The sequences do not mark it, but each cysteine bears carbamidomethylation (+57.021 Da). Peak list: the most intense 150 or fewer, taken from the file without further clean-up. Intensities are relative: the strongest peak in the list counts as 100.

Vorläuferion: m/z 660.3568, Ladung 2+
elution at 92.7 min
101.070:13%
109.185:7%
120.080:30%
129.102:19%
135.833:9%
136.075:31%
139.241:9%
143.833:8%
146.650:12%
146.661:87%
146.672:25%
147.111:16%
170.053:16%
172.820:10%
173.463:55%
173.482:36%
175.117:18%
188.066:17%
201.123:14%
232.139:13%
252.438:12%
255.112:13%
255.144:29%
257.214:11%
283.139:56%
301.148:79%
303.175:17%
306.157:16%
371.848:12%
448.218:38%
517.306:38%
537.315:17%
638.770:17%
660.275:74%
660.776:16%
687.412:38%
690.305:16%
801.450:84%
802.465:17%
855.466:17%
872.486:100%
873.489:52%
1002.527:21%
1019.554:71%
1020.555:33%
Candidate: (carb)-GSLFANGITLAGR (0.90)
Modifications: carbamylation on the N-terminus
Molecular formula: C57H94N18O18
Mass error: -0.2 ppm
Neutral mass: 1318.699 Da
Residues the ladder does not order: G1-S2, T9-L10
Explained peaks: y9 at 872.486 | y8 at 801.450 | b3 at 301.148 | y10 at 1019.554 | b3-H2O at 283.139 | y9 13C at 873.489 | b4 at 448.218 | y5 at 517.306 | y7 at 687.412 | y10 13C at 1020.555 | F immonium at 120.080 | y10-NH3 at 1002.527 | y1 at 175.117 | y3 at 303.175 | b2 at 188.066 | y9-NH3 at 855.466 | b2-H2O at 170.053 | b7 at 690.305 | int SL at 201.123 | y2 at 232.139

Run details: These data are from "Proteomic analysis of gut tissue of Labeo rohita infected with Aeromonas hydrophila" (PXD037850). organism=Labeo rohita. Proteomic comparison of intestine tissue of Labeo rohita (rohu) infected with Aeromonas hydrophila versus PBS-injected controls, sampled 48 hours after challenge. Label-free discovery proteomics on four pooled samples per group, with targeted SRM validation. Experimental condition: material: intestine tissue; treatment: vehicle (PBS injection); time: 48 hours post infection. enzyme=trypsin. Instrument = Orbitrap Fusion; fragmentation = HCD.